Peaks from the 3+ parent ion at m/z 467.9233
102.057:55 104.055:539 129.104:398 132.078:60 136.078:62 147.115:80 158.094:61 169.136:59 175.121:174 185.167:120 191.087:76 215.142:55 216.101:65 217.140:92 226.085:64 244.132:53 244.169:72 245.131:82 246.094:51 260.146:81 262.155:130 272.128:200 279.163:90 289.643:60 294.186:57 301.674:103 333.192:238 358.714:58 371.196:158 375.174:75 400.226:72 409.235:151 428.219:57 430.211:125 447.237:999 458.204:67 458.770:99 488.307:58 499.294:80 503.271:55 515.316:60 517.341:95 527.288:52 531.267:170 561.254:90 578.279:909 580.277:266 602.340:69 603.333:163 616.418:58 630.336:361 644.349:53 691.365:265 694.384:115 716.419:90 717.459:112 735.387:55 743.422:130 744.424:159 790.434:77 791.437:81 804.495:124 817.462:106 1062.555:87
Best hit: NEELVTLDGQKR (high)
PTMs: none
Molecular formula: C58H100N18O22
Theoretical neutral mass: 1400.7260 Da
Intensity explained: 14%
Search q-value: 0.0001
Order not fixed by the main ion series: N1-E3, D8-K11
Identified fragments: 175.121: y1 | 603.333: y5 | 409.235: y7++ | 817.462: y7 | 458.770: y8++ | 716.419: y6 | 400.226: y7-H2O++ | 216.101: a2 | 226.085: b2-H2O | 158.094: y1-NH3 | 515.316: y9++ | 358.714: y6++ | 102.057: immonium E

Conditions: Experimental condition: material: bacterial cells; medium: meat simulation medium; time: exponential growth phase. The proteins underwent trypsin digestion. Precursors were fragmented using HCD; instrument: Q Exactive HF-X.